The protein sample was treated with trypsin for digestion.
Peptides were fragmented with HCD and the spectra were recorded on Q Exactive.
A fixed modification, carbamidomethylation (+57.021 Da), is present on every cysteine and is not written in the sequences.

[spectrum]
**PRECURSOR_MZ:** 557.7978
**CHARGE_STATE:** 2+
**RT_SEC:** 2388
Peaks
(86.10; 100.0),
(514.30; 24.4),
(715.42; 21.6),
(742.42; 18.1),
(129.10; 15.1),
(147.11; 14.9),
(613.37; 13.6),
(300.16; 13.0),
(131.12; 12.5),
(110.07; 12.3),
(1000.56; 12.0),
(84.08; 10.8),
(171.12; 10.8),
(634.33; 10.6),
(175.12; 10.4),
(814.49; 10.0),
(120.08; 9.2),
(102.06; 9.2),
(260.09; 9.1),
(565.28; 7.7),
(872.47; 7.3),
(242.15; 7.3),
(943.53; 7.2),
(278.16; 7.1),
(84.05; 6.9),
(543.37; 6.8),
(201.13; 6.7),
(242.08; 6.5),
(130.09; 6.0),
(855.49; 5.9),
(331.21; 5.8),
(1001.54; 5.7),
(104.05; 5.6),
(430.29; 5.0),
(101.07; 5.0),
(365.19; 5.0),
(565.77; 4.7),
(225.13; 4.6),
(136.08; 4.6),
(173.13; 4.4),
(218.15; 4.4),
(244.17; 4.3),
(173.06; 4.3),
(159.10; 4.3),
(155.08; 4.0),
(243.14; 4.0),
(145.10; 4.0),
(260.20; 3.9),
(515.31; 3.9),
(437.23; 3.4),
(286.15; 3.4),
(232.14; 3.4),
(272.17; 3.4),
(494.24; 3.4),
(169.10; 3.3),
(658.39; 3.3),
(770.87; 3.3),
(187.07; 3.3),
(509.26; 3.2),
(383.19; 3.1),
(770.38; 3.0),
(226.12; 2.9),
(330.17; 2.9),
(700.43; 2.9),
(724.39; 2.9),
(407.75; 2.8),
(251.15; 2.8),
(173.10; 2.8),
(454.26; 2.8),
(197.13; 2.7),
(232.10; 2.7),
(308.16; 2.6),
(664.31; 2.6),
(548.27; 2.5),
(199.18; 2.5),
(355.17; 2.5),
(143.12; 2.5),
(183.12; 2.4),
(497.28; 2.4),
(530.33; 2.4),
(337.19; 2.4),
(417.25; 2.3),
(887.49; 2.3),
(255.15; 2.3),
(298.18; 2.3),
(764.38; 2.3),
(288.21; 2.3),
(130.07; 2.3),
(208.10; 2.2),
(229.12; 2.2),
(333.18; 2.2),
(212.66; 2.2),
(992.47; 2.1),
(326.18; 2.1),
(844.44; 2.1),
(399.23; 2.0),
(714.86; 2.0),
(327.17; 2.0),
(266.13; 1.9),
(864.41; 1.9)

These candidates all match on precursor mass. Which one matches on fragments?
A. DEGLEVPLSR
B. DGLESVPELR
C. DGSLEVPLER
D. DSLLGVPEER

DGSLEVPLER, listed as C.

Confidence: 0.99
Peak labels:
E-H2O immonium 84.05
L/I immonium 86.10
E immonium 102.06
b2 173.06
y1 175.12
a3 232.10
b3-H2O 242.08
b3 260.09
y5-H2O^2 298.18
internal EVP-H2O 308.16
internal EVP 326.18
internal SLE 330.17
b4-H2O 355.17
y3 417.25
y4-NH3 497.28
y4 514.30
y5 613.37
y6-H2O 724.39
y6 742.42
y7 855.49